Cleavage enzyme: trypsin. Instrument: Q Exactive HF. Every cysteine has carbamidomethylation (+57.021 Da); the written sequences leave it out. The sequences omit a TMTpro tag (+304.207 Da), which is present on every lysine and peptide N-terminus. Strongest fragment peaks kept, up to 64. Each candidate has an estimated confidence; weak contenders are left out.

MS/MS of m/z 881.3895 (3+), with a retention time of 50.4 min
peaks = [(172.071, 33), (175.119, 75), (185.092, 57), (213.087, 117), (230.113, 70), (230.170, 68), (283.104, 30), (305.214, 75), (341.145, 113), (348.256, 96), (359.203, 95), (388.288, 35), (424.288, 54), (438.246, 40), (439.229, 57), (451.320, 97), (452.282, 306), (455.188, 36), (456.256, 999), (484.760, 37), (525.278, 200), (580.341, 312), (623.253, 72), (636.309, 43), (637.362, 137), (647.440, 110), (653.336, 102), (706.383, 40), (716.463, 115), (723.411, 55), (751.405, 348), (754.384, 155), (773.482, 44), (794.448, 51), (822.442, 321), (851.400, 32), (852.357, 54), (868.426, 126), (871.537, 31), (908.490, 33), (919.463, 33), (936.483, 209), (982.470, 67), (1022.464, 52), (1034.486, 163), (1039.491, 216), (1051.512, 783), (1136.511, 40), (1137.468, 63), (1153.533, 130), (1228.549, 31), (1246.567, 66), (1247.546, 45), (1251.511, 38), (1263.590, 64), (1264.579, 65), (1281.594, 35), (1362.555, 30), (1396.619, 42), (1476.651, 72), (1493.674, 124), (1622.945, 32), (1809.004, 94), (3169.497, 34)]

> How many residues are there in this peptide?
21 residues in total.

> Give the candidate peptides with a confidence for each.
FQGNANDPDQNGNNTQS(+79.97)PPSR - almost certain

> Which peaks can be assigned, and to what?
y(1) (175.119), y(3) (359.203), y(4) (456.256), y(5) (623.253), y(7) (852.357), y(10) (1137.468), y(11) (1251.511), b(1) (452.282), b(2) (580.341), b(3) (637.362), b(4) (751.405), b(5) (822.442), b(6) (936.483), b(7) (1051.512), b(9) (1263.590), y(4)-H2O (438.246), y(4)-NH3 (439.229), y(5)-H3PO4 (525.278), y(6)-H3PO4 (653.336), y(7)-H3PO4 (754.384), y(8)-H3PO4 (868.426), y(9)-H3PO4 (982.470), y(10)-H3PO4 (1039.491), y(11)-H3PO4 (1153.533), y(12)-H3PO4 (1281.594), y(13)-H3PO4 (1396.619), y(14)-H3PO4 (1493.674), b(6)-NH3 (919.463), b(7)-NH3 (1034.486), b(9)-NH3 (1246.567), a(1) (424.288), a(4) (723.411), a(5) (794.448), a(6) (908.490), int GN (172.071), int PS (185.092), int DP (213.087), int TQ (230.113), int PDQ (341.145), int PDQN (455.188), intact tag (305.214)